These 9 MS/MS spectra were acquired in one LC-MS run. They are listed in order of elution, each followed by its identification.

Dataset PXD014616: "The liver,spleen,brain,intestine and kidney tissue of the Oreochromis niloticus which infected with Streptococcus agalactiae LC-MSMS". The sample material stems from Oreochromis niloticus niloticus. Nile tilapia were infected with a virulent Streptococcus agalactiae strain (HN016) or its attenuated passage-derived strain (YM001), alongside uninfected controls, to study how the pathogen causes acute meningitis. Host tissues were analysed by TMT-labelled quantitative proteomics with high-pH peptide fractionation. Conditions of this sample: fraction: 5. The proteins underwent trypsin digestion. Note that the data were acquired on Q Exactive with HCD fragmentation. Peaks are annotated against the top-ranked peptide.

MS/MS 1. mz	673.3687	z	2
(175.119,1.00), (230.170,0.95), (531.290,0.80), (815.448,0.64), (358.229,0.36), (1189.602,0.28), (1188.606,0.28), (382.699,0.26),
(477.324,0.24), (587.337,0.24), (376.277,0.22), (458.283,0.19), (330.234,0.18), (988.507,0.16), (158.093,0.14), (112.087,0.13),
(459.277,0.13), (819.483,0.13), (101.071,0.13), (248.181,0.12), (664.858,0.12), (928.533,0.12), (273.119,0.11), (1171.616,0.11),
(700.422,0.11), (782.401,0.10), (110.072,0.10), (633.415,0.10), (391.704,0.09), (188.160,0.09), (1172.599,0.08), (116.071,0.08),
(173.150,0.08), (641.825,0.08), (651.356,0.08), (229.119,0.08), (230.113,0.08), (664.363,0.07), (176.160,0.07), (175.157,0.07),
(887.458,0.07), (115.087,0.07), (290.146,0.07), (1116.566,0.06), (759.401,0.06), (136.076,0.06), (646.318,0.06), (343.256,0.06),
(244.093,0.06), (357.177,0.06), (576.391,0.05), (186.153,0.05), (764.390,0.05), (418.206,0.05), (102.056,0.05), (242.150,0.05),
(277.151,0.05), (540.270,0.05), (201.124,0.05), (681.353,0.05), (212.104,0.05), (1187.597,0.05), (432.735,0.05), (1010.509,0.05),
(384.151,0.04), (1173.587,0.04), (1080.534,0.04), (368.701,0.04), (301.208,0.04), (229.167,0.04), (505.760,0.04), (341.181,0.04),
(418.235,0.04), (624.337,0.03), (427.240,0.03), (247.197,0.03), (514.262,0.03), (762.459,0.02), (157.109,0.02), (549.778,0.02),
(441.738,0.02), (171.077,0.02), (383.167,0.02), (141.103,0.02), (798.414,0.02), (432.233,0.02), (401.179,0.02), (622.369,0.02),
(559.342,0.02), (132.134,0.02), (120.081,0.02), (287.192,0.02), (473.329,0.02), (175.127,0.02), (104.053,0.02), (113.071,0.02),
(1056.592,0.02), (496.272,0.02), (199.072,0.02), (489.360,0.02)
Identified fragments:
175.12	y1+
290.15	y2+
418.21	y3+
531.29	y4+
646.32	y5+
759.40	y6+
887.46	y7+
988.51	y8+
358.23	b1+
459.28	b2+
587.34	b3+
700.42	b4+
815.45	b5+
928.53	b6+
1056.59	b7+
1171.62	b8+
157.11	y1-H2O+
158.09	y1-NH3+
273.12	y2-NH3+
401.18	y3-NH3+
514.26	y4-NH3+
798.41	b5-NH3+
330.23	a1+
559.34	a3+
664.36	precursor-H2O++
664.86	precursor-NH3++
201.12	LD-CO internal
212.10	TQ-H2O internal
229.12	LD internal
230.11	TQ internal
242.15	QL internal
244.09	QD internal
357.18	QLD internal
101.07	imm Q
112.09	imm R-NH3
230.17	whole tag
Sequence: [+229.1629]-QTQLDLQDR (confidence 0.99)

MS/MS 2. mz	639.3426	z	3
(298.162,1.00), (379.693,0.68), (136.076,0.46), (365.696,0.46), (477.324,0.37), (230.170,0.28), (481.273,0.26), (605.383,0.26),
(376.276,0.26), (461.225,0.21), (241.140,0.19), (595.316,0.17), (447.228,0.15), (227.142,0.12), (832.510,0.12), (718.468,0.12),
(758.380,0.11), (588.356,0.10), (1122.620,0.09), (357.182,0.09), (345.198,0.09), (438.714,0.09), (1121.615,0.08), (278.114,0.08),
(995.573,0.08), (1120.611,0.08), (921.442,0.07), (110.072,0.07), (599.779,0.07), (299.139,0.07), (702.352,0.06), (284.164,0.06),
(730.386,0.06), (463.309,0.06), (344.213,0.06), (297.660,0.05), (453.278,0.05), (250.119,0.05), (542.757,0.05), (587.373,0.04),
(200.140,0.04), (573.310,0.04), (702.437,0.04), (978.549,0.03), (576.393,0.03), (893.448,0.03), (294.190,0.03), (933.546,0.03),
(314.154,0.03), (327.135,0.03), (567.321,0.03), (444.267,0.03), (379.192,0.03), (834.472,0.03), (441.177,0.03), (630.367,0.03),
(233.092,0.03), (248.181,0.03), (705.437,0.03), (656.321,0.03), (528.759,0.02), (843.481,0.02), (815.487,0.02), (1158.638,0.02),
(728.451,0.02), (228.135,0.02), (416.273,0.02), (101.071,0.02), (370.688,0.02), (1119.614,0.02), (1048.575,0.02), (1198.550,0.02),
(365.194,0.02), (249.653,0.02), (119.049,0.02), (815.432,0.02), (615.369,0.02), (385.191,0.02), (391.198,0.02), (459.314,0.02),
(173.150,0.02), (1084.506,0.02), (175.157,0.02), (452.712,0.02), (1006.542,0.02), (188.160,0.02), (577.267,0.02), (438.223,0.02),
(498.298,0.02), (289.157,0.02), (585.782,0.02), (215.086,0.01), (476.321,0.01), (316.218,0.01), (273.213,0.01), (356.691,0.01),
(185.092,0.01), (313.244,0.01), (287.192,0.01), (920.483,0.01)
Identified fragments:
376.28	y1+
477.32	y2+
605.38	y3+
718.47	y4+
832.51	y5+
995.57	y6+
1158.64	y7+
287.19	b1+
344.21	b2+
481.27	b3+
241.14	b3++
595.32	b4+
298.16	b4++
758.38	b5+
379.69	b5++
921.44	b6+
461.23	b6++
1084.51	b7+
542.76	b7++
1198.55	b8+
599.78	b8++
656.32	b9++
459.31	y2-H2O+
587.37	y3-H2O+
588.36	y3-NH3+
294.19	y3-H2O++
815.49	y5-NH3+
978.55	y6-NH3+
289.16	b4-H2O++
370.69	b5-H2O++
452.71	b6-NH3++
316.22	a2+
453.28	a3+
567.32	a4+
730.39	a5+
893.45	a6+
200.14	NL-CO internal
228.14	NL internal
250.12	NY-CO internal
278.11	NY internal
299.14	YY-CO internal
327.14	YY internal
391.20	YNL internal
441.18	NYY internal
101.07	imm Q
110.07	imm H
136.08	imm Y
230.17	whole tag
Sequence: [+229.1629]-GGHNYYYNLQTK[+229.1629] (confidence 0.99)
Probable co-eluting peptide: [+229.1629]-DVEEISK[+229.1629] (2+, m/z 639.37): b2+ 444.27, y2+ 463.31, b3+ 573.31, y3+ 576.39, b4+ 702.35, y4+ 705.44, b5+ 815.43, y6+ 933.55

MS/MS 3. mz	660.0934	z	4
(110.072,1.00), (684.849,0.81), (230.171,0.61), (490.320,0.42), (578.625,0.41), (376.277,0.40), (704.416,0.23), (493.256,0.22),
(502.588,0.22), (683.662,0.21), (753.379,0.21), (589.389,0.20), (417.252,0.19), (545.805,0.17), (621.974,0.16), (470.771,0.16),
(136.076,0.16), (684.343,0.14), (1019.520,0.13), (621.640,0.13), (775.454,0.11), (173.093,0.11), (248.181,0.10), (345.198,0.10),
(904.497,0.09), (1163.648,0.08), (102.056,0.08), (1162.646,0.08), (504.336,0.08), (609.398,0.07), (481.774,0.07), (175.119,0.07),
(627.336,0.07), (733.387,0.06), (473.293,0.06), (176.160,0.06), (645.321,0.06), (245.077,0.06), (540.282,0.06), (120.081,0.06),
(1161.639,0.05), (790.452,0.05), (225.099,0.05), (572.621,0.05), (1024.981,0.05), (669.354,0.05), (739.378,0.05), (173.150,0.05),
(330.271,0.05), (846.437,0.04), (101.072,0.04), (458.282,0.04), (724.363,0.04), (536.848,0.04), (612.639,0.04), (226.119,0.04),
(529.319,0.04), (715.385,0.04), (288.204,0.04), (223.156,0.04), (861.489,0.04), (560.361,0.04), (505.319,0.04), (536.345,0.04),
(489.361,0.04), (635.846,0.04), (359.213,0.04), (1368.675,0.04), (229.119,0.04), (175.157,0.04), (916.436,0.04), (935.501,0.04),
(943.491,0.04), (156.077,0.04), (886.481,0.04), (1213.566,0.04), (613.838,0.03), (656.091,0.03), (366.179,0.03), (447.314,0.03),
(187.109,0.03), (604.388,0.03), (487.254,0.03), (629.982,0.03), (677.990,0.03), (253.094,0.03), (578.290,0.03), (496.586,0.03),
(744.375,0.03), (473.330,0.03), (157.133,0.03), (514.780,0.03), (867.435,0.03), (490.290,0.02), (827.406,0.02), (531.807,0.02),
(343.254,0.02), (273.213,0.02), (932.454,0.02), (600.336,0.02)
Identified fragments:
376.28	y1+
490.32	y2+
589.39	y3+
704.42	y4+
775.45	y5+
904.50	y6+
1019.52	y7+
417.25	b3++
481.77	b4++
545.81	b5++
627.34	b6++
684.85	b7++
753.38	b8++
502.59	b8+++
540.28	b9+++
867.44	b10++
578.63	b10+++
621.64	b11+++
645.32	b12+++
1024.98	b13++
683.66	b13+++
473.29	y2-NH3+
886.48	y6-H2O+
684.34	y10-NH3++
744.38	b8-H2O++
225.10	DH-CO internal
229.12	LD internal
245.08	DE internal
253.09	DH internal
366.18	DHL internal
101.07	imm Q
102.06	imm E
110.07	imm H
136.08	imm Y
230.17	whole tag
621.97	b11+++ isotope
Sequence: [+229.1629]-MK[+229.1629]DEQYDHLDEADVNK[+229.1629] (confidence 0.99)

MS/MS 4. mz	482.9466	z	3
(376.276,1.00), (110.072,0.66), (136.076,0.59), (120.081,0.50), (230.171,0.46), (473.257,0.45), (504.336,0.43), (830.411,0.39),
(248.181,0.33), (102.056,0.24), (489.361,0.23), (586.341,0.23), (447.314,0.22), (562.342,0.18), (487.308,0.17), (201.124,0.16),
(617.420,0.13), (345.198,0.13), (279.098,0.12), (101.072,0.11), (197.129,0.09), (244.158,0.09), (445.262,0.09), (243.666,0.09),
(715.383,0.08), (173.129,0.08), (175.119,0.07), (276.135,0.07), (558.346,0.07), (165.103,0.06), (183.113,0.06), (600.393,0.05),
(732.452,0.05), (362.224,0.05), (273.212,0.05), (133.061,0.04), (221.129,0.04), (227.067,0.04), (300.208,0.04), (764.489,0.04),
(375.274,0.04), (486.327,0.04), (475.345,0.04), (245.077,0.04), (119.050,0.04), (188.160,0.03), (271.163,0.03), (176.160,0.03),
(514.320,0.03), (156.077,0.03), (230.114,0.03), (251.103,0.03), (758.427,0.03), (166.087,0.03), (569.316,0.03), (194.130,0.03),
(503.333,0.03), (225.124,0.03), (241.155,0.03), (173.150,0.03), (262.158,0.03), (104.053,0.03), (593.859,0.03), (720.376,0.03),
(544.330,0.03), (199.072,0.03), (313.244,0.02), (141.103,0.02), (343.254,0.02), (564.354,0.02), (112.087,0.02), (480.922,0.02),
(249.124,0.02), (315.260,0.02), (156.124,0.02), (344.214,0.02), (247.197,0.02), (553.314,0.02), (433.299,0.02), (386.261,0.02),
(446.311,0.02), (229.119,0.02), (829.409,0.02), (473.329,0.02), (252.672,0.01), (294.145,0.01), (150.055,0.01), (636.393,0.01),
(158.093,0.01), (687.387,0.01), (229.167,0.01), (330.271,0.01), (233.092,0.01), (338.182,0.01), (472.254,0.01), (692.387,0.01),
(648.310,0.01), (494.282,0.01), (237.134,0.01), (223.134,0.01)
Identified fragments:
376.28	y1+
504.34	y2+
252.67	y2++
617.42	y3+
732.45	y4+
345.20	b1+
473.26	b2+
586.34	b3+
715.38	b4+
830.41	b5+
486.33	y2-H2O+
487.31	y2-NH3+
244.16	y2-NH3++
600.39	y3-NH3+
569.32	b3-NH3+
445.26	a2+
558.35	a3+
687.39	a4+
101.07	imm Q
102.06	imm E
230.17	whole tag
Sequence: [+229.1629]-DQLEDIQK[+229.1629] (confidence 0.99)

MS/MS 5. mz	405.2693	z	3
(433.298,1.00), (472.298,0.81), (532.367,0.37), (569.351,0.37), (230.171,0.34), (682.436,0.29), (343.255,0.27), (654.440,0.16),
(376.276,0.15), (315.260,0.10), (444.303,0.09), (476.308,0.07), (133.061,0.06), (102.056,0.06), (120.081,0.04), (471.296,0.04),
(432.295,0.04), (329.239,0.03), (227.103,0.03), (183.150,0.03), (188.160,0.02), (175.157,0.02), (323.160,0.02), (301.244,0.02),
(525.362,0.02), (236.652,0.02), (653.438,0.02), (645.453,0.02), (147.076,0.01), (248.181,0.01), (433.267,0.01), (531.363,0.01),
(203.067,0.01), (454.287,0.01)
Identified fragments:
376.28	y1+
433.30	y2+
532.37	y3+
645.45	y4+
343.26	b1+
472.30	b2+
569.35	b3+
682.44	b4+
454.29	b2-H2O+
315.26	a1+
444.30	a2+
654.44	a4+
227.10	EP internal
102.06	imm E
230.17	whole tag
Sequence: [+229.1629]-LEPLVGK[+229.1629] (confidence 0.99)

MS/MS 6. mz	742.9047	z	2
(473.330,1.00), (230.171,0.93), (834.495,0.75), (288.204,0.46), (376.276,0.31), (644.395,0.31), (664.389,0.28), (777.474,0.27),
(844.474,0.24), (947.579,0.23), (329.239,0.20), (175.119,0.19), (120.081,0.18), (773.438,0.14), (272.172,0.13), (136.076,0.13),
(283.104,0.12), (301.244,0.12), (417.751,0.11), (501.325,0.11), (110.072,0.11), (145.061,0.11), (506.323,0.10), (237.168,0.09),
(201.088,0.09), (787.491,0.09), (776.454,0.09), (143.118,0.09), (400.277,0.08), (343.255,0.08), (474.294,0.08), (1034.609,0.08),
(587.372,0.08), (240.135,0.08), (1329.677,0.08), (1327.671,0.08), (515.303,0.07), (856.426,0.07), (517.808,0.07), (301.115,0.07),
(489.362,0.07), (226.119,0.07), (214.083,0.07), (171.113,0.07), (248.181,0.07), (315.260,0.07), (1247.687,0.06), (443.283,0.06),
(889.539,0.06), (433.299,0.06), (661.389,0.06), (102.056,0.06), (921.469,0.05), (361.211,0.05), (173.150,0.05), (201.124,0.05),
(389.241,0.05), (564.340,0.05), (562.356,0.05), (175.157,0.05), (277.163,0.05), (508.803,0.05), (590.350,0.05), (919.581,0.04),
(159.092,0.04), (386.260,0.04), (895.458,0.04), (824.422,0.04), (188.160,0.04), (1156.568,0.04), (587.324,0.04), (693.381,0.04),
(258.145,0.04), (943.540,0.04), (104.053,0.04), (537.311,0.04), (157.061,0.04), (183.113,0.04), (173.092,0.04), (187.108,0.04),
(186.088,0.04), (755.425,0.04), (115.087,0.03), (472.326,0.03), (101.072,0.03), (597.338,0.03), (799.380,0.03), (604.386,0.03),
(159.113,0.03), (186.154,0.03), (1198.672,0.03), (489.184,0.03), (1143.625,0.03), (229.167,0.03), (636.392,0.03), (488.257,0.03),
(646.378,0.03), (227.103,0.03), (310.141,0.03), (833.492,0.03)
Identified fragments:
376.28	y1+
433.30	y2+
564.34	y3+
693.38	y4+
824.42	y5+
895.46	y6+
1156.57	y8+
329.24	b1+
443.28	b2+
590.35	b3+
661.39	b4+
921.47	b6+
301.24	a1+
562.36	a3+
102.06	imm E
104.05	imm M
120.08	imm F
230.17	whole tag
Sequence: [+229.1629]-VNFAMEMGK[+229.1629] (confidence 0.90)

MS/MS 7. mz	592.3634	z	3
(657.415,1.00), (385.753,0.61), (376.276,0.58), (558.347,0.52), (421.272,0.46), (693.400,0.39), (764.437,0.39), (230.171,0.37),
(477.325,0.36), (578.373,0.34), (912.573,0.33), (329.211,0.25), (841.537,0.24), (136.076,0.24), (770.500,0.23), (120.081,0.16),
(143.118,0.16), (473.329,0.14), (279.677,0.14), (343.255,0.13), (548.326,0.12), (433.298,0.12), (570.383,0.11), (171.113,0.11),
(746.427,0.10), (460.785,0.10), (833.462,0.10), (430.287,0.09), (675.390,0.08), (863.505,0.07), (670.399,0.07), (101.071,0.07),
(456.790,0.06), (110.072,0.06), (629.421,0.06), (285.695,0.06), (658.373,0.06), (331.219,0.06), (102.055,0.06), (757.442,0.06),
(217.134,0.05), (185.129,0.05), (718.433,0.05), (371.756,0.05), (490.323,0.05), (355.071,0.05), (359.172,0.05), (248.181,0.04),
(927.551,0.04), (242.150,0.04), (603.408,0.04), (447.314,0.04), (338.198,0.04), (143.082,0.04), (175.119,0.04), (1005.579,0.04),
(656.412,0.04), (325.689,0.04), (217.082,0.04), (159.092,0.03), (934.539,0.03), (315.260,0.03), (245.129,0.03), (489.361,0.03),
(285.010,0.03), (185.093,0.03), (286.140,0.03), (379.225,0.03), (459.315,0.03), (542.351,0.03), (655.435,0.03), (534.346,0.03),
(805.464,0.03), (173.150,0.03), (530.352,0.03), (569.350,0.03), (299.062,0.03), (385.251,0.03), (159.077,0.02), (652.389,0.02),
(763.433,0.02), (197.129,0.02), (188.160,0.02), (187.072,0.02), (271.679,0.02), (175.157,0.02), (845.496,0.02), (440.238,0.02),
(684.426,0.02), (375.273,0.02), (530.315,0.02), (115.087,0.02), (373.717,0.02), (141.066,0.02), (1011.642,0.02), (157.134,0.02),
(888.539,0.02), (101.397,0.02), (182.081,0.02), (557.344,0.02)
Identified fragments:
376.28	y1+
477.33	y2+
578.37	y3+
693.40	y4+
764.44	y5+
863.51	y6+
934.54	y7+
1005.58	y8+
331.22	b1+
430.29	b2+
558.35	b3+
657.42	b4+
770.50	b5+
841.54	b6+
912.57	b7+
1011.64	b8+
459.32	y2-H2O+
675.39	y4-H2O+
338.20	y4-H2O++
746.43	y5-H2O+
373.72	y5-H2O++
845.50	y6-H2O+
530.35	a3+
629.42	a4+
115.09	AA-CO internal
143.08	AA internal
143.12	AV-CO internal
157.13	IA-CO internal
159.08	AD-CO internal
171.11	AV internal
185.13	IA internal
187.07	AD internal
217.08	DT internal
242.15	AAV internal
286.14	VAD internal
101.07	imm Q
230.17	whole tag
Sequence: [+229.1629]-TVQVIAAVADTTK[+229.1629] (confidence 0.99)

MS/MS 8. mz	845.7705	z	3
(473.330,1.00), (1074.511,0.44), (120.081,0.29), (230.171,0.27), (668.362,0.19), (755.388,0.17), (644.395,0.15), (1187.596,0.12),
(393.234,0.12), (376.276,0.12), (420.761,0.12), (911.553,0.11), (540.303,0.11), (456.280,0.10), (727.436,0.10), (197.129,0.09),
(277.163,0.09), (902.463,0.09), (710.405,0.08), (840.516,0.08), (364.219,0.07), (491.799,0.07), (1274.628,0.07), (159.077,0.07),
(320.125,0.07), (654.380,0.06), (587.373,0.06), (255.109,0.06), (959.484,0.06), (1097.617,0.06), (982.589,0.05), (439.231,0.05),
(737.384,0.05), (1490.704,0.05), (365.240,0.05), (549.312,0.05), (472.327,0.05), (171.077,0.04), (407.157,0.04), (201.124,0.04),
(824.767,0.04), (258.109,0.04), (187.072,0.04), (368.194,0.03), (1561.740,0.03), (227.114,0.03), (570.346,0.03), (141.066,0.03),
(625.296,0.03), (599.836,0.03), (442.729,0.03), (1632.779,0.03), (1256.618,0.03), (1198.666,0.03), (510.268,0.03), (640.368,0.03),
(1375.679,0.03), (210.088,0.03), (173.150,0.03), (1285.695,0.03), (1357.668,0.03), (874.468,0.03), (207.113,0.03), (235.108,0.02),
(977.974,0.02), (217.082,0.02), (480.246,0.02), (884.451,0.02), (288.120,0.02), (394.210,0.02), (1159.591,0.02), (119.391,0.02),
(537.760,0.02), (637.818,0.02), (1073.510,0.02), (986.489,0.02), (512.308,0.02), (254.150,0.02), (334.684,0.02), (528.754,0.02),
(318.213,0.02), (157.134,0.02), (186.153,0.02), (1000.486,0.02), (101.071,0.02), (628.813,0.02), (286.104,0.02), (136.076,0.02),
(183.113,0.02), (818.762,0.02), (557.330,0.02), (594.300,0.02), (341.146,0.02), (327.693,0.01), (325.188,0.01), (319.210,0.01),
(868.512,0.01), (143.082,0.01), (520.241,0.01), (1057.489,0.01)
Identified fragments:
376.28	y1+
473.33	y2+
587.37	y3+
644.40	y4+
393.23	b1+
540.30	b2+
668.36	b3+
755.39	b4+
902.46	b5+
959.48	b6+
1074.51	b7+
1187.60	b8+
1274.63	b9+
1375.68	b10+
570.35	y3-NH3+
727.44	y5-CH4SO+
840.52	y6-CH4SO+
911.55	y7-CH4SO+
982.59	y8-CH4SO+
737.38	b4-H2O+
884.45	b5-H2O+
1057.49	b7-NH3+
1256.62	b9-H2O+
1357.67	b10-H2O+
365.24	a1+
512.31	a2+
640.37	a3+
874.47	a5+
143.08	AA internal
183.11	LS-H2O internal
201.12	LS internal
207.11	SF-CO internal
235.11	SF internal
320.13	FGD internal
407.16	SFGD internal
101.07	imm Q
120.08	imm F
136.08	imm Y
230.17	whole tag
Sequence: [+229.1629]-YFQSFGDLSTNAAIM[+15.9949]GNPK[+229.1629] (confidence 0.99)

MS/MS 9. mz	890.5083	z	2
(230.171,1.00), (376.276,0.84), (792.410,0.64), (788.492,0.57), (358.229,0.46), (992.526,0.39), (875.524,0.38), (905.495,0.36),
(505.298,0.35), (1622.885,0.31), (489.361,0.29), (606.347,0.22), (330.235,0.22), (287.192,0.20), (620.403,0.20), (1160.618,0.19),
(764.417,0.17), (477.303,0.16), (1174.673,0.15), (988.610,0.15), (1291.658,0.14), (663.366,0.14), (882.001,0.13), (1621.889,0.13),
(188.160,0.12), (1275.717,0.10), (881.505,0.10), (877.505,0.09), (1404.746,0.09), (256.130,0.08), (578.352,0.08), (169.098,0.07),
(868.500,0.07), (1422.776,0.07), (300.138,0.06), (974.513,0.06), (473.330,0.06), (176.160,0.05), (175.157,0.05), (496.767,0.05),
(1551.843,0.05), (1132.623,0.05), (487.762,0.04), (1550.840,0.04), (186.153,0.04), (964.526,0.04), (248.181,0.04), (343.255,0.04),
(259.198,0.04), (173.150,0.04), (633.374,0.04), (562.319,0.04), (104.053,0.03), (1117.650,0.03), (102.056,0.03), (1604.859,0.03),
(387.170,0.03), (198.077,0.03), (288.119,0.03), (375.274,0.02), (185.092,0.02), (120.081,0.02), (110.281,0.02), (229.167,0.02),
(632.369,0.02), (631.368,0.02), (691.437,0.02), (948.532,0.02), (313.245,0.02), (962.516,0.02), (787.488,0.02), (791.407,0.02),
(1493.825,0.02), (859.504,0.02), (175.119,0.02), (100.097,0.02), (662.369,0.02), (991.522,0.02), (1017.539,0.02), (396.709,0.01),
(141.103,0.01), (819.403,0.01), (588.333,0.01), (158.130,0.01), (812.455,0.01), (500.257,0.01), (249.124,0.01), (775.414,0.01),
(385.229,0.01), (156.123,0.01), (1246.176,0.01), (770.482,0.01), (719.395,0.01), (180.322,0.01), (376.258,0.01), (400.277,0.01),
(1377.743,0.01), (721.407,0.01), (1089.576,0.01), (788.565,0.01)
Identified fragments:
376.28	y1+
489.36	y2+
620.40	y3+
691.44	y4+
788.49	y5+
875.52	y6+
988.61	y7+
1117.65	y8+
1174.67	y9+
1275.72	y10+
1422.78	y11+
1493.83	y12+
287.19	b1+
358.23	b2+
505.30	b3+
606.35	b4+
663.37	b5+
792.41	b6+
905.50	b7+
992.53	b8+
1089.58	b9+
1160.62	b10+
1291.66	b11+
1404.75	b12+
588.33	b4-H2O+
974.51	b8-H2O+
259.20	a1+
330.24	a2+
477.30	a3+
578.35	a4+
764.42	a6+
877.51	a7+
964.53	a8+
1132.62	a10+
881.51	precursor-H2O++
882.00	precursor-NH3++
141.10	PA-CO internal
169.10	PA internal
185.09	SP internal
249.12	FT internal
256.13	SPA internal
288.12	TGE internal
300.14	PAM internal
387.17	SPAM internal
102.06	imm E
104.05	imm M
120.08	imm F
230.17	whole tag
Sequence: [+229.1629]-GAFTGEISPAMIK[+229.1629] (confidence 0.99)